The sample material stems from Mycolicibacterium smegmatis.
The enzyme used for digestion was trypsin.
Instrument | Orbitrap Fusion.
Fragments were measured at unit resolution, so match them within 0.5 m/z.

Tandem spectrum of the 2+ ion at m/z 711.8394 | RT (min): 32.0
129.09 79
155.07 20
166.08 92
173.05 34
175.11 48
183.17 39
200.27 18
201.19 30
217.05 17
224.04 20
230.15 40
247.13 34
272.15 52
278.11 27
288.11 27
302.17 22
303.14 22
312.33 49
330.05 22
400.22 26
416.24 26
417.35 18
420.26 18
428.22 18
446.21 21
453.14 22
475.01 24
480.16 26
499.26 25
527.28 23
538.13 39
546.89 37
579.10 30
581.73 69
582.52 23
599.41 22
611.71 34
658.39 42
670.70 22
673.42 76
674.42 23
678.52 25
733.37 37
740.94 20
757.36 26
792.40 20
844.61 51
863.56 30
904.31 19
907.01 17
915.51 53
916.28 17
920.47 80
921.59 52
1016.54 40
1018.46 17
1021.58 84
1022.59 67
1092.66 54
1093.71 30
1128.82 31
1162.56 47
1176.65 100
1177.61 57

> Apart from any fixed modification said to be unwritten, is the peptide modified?
Yes, it is modified: oxidation on M2 and carbamidomethylation on C3.

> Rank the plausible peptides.
VM(+15.99)C(+57.02)TASVTEGVPR (confidence 99%)

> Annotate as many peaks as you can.
175.11 (y1) | 247.13 (b2) | 272.15 (y2) | 428.22 (y4) | 480.16 (a4) | 579.10 (b5) | 658.39 (y6) | 757.36 (y7) | 844.61 (y8) | 915.51 (y9) | 1016.54 (y10) | 1176.65 (y11) | 1177.61 (y11 isotope)

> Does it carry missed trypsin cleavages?
Missed sites: 0.